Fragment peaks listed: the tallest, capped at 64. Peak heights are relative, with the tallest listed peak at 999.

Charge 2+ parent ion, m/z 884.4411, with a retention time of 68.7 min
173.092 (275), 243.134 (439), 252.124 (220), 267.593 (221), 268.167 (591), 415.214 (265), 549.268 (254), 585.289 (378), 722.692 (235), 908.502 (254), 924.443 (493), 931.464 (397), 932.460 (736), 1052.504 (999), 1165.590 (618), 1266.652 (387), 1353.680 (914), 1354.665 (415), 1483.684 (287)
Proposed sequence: ATLESTIQNYVDSQAK
Reliability: high, 90%
Other contenders: none
Monoisotopic mass: 1766.8687 Da; Cleavages seen: 6 of 15; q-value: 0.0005; Source protein: glucan 1,4-alpha-glucosidase (AO090003000321, Q2ULP9); Protein positions: 99-114; Residues the ladder does not order: A1-T2, L3-E4, N9-K16
Fragment annotation: b2 at 173.092, internal LE at 243.134, b3-H2O at 268.167, b4 at 415.214, b6-H2O at 585.289, y8 at 924.443, y9 at 1052.504, y10 at 1165.590, y11 at 1266.652, y12 at 1353.680

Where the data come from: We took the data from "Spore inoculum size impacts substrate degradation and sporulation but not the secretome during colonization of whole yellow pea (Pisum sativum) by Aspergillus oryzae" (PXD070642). Species listed for the study: Lathyrus oleraceus and Aspergillus oryzae RIB40. The study asks how spore inoculum size affects solid-state fermentation of whole yellow pea by Aspergillus oryzae, grown for 7 days. Aqueous extracts of colonized peas from different inoculum sizes were compared by secretome proteomics, alongside enzyme assays, colonization, biomass loss and sporulation. Sample conditions: material: aqueous extract of colonized pea; time: 7 days; medium: whole yellow pea (solid-state fermentation). The enzyme used for digestion was trypsin. Instrument: Orbitrap Exploris 480.